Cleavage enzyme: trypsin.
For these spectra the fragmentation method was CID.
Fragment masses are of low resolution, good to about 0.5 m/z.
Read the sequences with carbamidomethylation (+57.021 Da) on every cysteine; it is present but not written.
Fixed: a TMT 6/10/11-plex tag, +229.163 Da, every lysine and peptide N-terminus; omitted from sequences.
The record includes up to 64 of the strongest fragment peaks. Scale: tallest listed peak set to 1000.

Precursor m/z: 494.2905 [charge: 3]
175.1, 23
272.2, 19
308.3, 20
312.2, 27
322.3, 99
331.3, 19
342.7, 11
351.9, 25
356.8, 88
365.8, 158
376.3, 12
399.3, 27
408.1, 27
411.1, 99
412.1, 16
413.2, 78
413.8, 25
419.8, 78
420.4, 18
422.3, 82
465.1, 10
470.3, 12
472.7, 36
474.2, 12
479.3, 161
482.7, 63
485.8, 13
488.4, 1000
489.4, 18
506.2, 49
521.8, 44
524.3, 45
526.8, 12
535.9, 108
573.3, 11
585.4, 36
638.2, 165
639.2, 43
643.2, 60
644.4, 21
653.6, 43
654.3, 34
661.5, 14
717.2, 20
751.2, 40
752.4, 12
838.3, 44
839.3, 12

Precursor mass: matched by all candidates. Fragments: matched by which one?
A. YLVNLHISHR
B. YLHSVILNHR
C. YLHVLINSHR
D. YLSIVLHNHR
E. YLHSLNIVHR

E fits best. Looking at matched b and y ions, we get 8 for A, 13 for B, 11 for C, 6 for D and 19 for E.

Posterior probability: 99%
Peak annotations:
175.1 y1
312.2 y2
322.3 b3^2+
356.8 b4-H2O^2+
365.8 b4^2+
411.1 y3
412.1 y3 isotope
413.2 b5-H2O^2+
419.8 y7^2+
422.3 b5^2+
479.3 b6^2+ or y8-H2O^2+
524.3 y4
535.9 b7^2+ or y9-H2O^2+
585.4 b8^2+
638.2 y5
639.2 y5 isotope
643.2 b3
751.2 y6
752.4 y6 isotope
838.3 y7
839.3 y7 isotope